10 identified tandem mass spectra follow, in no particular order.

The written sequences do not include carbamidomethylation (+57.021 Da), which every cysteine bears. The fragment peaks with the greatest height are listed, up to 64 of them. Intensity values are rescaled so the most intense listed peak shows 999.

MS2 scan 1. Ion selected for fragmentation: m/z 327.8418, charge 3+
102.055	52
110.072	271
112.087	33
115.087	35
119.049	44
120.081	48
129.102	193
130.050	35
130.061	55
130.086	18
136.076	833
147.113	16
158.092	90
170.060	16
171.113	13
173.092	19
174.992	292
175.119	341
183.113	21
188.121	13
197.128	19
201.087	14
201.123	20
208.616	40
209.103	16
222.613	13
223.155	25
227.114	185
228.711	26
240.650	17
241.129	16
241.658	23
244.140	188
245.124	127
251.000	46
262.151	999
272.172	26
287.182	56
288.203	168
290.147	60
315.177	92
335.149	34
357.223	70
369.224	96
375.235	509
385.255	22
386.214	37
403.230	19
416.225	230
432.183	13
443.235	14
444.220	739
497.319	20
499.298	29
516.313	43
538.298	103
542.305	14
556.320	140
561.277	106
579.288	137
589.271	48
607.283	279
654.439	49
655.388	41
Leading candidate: SRAEYLSR [99%]
Ions assigned: y1 (175.119); y2 (262.151); y3 (375.235); y3(2+) (188.121); y4 (538.298); b2 (244.140); b3 (315.177); b3(2+) (158.092); b4 (444.220); b4(2+) (222.613); b5 (607.283); y2-NH3 (245.124); y3-H2O (357.223); b2-NH3 (227.114); b5-H2O (589.271); a3 (287.182); a4 (416.225); a5 (579.288); internal AE-CO (173.092); internal LS-H2O (183.113); internal AE (201.087); internal LS (201.123); immonium E (102.055); immonium R-NH3 (112.087); immonium Y (136.076)

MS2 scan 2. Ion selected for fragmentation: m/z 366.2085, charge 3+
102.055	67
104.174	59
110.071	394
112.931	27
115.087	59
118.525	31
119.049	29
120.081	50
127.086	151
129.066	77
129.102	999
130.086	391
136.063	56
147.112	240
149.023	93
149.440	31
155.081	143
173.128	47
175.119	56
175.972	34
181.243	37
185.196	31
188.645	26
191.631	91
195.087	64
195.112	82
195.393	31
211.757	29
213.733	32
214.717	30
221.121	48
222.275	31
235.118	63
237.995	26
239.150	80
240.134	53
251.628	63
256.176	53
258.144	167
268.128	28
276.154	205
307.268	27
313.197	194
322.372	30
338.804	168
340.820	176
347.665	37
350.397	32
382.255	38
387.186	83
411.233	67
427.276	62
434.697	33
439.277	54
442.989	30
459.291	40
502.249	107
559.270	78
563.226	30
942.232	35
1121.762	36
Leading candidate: VRGPKGPEEK [99%]
Ions assigned: y1 (147.112); y2 (276.154); y4 (502.249); y4(2+) (251.628); y5 (559.270); b2 (256.176); b3 (313.197); b8(2+) (411.233); y1-H2O (129.102); y1-NH3 (130.086); y2-H2O (258.144); y3-H2O (387.186); b2-NH3 (239.150); b2-NH3(2+) (120.081); internal RGPK (439.277); immonium E (102.055)

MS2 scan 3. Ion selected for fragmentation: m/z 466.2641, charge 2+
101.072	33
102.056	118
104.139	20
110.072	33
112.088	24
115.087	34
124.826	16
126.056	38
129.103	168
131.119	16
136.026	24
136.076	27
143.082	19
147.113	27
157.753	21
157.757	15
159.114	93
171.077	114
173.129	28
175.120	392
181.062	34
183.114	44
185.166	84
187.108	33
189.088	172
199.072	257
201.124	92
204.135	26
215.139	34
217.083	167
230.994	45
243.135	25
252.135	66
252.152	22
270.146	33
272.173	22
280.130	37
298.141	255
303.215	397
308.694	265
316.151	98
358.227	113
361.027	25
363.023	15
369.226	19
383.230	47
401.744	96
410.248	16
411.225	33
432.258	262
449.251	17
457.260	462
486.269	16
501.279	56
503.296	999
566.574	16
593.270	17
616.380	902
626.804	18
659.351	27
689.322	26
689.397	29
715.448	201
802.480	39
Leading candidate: ESVLAEKR [99%]
Ions assigned: y1 (175.120); y2 (303.215); y3 (432.258); y4 (503.296); y4(2+) (252.152); y5 (616.380); y5(2+) (308.694); y6 (715.448); y6(2+) (358.227); y7 (802.480); y7(2+) (401.744); b2 (217.083); b3 (316.151); y4-NH3 (486.269); b2-H2O (199.072); b3-H2O (298.141); b4-H2O (411.225); a1 (102.056); a2 (189.088); precursor-H2O(2+) (457.260); internal SV-CO (159.114); internal SV (187.108); immonium R-NH3 (112.088)

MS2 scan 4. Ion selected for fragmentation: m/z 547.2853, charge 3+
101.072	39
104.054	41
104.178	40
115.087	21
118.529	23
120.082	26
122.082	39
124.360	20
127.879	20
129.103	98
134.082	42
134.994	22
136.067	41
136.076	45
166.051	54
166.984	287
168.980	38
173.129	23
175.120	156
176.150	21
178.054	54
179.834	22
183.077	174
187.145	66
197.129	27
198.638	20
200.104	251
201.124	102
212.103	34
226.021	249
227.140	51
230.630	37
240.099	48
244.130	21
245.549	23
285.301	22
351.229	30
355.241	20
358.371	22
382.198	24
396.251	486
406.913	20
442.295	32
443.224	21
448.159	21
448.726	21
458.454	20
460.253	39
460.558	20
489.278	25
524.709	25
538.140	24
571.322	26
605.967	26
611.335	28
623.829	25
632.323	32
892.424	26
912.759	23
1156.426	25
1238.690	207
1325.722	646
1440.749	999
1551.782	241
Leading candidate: AQDSPPRVTEVPSTR [90%]
Ions assigned: y1 (175.120); y4 (460.253); y4(2+) (230.630); y10(2+) (571.322); y11 (1238.690); y12 (1325.722); y13 (1440.749); b2 (200.104); y4-NH3 (443.224); y11-NH3(2+) (611.335); y14-NH3 (1551.782); b2-NH3 (183.077); internal VT-CO (173.129); internal VP (197.129); internal VT (201.124); immonium Q (101.072)

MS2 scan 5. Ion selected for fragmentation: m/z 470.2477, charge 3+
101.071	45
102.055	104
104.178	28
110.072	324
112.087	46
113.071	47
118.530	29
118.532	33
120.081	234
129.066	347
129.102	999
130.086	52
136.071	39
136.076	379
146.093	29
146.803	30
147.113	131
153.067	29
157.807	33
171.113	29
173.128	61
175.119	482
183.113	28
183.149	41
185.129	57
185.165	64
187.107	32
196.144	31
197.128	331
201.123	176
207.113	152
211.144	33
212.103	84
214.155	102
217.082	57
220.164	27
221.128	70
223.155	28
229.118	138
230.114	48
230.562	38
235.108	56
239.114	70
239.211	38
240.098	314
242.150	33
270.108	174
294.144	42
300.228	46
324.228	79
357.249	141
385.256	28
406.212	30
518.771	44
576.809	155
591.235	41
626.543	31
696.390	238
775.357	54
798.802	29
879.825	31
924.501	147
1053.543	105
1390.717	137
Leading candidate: QQVELDEVHRR [99%]
Ions assigned: y1 (175.119); y5 (696.390); y6(2+) (406.212); y7 (924.501); y8 (1053.543); y9(2+) (576.809); b2-H2O (239.114); b2-NH3 (240.098); a1 (101.071); immonium E (102.055); immonium H (110.072); immonium R-NH3 (112.087)

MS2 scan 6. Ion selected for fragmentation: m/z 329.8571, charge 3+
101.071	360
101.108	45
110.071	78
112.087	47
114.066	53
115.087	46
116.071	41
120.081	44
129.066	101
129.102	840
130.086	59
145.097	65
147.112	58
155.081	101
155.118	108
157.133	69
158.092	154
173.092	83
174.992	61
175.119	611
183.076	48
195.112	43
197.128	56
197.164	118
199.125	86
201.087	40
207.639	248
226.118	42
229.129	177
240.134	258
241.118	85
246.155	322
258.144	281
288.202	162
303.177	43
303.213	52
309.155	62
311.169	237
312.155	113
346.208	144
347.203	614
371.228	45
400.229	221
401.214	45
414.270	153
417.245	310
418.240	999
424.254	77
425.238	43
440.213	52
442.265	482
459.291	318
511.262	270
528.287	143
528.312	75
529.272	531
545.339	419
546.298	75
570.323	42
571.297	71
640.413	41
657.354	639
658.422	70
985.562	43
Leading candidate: KEAIQATAR [99%]
Ions assigned: y1 (175.119); y2 (246.155); y3 (347.203); y4 (418.240); y5 (546.298); b2 (258.144); b4 (442.265); b5 (570.323); y1-NH3 (158.092); y2-NH3 (229.129); y4-H2O (400.229); y4-NH3 (401.214); y5-H2O (528.287); y5-NH3 (529.272); b2-H2O (240.134); b2-NH3 (241.118); b3-H2O (311.169); b3-NH3 (312.155); b4-H2O (424.254); b4-NH3 (425.238); a1 (101.108); a4 (414.270); internal AT-CO (145.097); internal AT-H2O (155.081); internal AT (173.092); internal EA-H2O (183.076); internal EA (201.087); immonium Q (101.071); immonium R-NH3 (112.087)

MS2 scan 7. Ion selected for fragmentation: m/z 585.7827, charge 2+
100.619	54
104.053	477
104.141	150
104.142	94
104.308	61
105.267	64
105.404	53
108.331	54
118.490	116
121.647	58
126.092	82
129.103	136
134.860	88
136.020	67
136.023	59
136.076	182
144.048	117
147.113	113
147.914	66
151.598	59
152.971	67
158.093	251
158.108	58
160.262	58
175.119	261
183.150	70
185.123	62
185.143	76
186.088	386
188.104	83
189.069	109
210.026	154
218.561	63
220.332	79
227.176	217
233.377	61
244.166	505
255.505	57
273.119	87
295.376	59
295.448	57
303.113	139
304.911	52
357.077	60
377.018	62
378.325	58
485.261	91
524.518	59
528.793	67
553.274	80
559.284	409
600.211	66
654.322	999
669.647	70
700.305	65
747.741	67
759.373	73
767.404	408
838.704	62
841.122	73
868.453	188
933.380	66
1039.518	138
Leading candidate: MGNTLTSQYR [99%]
Ions assigned: y1 (175.119); y4 (553.274); y5 (654.322); y6 (767.404); y7 (868.453); y9 (1039.518); b2 (189.069); b3 (303.113); y1-NH3 (158.093); internal GNT (273.119); immonium M (104.053); immonium Y (136.076)

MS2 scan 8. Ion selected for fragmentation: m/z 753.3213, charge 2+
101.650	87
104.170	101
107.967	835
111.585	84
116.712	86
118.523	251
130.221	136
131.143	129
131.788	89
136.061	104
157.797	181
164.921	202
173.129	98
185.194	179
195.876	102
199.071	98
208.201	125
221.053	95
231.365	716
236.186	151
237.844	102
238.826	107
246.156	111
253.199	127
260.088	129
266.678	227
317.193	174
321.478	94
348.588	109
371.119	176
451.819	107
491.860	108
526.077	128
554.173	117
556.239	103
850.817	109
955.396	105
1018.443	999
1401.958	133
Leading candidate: DGSEVGAEEEADAAR [90%]
Ions assigned: y2 (246.156); y3 (317.193); y10 (1018.443); b3 (260.088); b4-H2O (371.119)

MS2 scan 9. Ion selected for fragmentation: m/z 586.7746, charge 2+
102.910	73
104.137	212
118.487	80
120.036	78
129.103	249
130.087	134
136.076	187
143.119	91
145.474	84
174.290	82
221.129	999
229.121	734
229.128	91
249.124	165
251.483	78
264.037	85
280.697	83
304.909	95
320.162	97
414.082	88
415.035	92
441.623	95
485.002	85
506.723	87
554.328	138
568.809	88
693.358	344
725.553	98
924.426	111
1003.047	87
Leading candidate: TFACPSSFQK [90%]
Ions assigned: y6 (693.358); y8 (924.426); b2 (249.124); b3 (320.162); y1-H2O (129.103); y1-NH3 (130.087); a2 (221.129)

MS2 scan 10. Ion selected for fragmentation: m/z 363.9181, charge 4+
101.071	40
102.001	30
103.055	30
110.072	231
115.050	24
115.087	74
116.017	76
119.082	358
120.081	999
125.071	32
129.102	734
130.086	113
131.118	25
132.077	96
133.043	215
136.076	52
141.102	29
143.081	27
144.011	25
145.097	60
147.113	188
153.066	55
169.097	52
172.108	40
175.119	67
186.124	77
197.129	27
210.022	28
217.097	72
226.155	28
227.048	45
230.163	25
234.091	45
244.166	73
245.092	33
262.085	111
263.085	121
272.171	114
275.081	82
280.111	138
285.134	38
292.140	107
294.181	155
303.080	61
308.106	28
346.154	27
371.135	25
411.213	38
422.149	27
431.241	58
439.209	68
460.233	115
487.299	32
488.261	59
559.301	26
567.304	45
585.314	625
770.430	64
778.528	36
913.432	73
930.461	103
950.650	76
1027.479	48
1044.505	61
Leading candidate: TCFNCGKPGHFK [99%]
Ions assigned: y1 (147.113); y2 (294.181); y3 (431.241); y4 (488.261); y5 (585.314); y7 (770.430); y8 (930.461); y9 (1044.505); b2 (262.085); y1-H2O (129.102); y1-NH3 (130.086); y8-NH3 (913.432); y9-NH3 (1027.479); a2 (234.091); internal GK (186.124); internal KP (226.155); internal NC (275.081); internal CF-CO (280.111); internal HF (285.134); internal PGH (292.140); internal CF (308.106); internal CGK (346.154); internal CFN (422.149); internal PGHF (439.209); immonium H (110.072); immonium F (120.081); immonium C(cam) (133.043)

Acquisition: Taxonomy: Mus musculus. enzyme=trypsin. MS/MS acquired on Q Exactive HF. Processing: isotope clusters collapsed and converted to charge 1; other peaks left as measured.